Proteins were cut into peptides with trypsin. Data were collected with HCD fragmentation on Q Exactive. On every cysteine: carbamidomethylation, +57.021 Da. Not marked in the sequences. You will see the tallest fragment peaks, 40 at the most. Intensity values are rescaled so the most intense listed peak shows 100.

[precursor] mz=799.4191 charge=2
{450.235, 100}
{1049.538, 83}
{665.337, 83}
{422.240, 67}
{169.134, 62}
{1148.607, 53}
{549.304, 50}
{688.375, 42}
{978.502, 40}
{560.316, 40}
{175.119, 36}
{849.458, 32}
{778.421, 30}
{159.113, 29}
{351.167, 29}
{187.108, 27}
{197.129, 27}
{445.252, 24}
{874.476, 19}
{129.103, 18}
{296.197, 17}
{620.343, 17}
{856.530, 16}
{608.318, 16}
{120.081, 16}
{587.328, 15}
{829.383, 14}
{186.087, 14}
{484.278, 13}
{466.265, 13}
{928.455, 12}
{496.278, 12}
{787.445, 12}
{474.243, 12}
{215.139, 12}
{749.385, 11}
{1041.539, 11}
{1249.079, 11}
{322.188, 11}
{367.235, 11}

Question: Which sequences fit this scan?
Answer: {"(-17.03)-QAAPVVAEAIGYGNVR": "99%"}

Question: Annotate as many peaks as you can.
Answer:
175.119 y1
445.252 y4
608.318 y5
665.337 y6
778.421 y7
849.458 y8
978.502 y9
1049.538 y10
1148.607 y11
351.167 b4
450.235 b5
549.304 b6
620.343 b7
749.385 b8
422.240 a5
169.134 internal PV-CO
197.129 internal PV
296.197 internal PVV
367.235 internal APVV
496.278 internal PVVAE

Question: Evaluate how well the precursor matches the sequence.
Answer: The mass error is -1.5 ppm, as the calculated m/z is 799.4203.